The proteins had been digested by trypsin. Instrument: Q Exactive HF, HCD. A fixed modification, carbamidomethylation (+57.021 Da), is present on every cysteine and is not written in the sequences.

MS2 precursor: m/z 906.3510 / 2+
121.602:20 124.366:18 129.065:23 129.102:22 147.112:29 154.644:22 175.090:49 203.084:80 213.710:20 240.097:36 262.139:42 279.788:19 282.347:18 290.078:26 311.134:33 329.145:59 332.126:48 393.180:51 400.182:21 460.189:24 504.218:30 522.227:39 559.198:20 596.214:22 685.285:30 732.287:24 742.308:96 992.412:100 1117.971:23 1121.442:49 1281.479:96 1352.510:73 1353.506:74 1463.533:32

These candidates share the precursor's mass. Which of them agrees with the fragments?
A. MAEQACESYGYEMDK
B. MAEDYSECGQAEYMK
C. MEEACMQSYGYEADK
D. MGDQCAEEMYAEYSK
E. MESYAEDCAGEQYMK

MAEQACESYGYEMDK, labeled A. Matched b and y ions: 13 for A, 3 for B, 2 for C, 1 for D and 1 for E.

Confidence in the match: 99%
What each peak is: 147.112 (y1), 262.139 (y2), 393.180 (y3), 522.227 (y4), 685.285 (y5), 742.308 (y6), 992.412 (y8), 1121.442 (y9), 1281.479 (y10), 1352.510 (y11), 203.084 (b2), 332.126 (b3), 460.189 (b4), 129.102 (y1-H2O), 504.218 (y4-H2O), 1463.533 (y12-NH3), 175.090 (a2), 290.078 (int(CE)), 311.134 (int(AEQ-H2O)), 329.145 (int(AEQ)), 400.182 (int(AEQA)), 1353.506 (y11 iso1)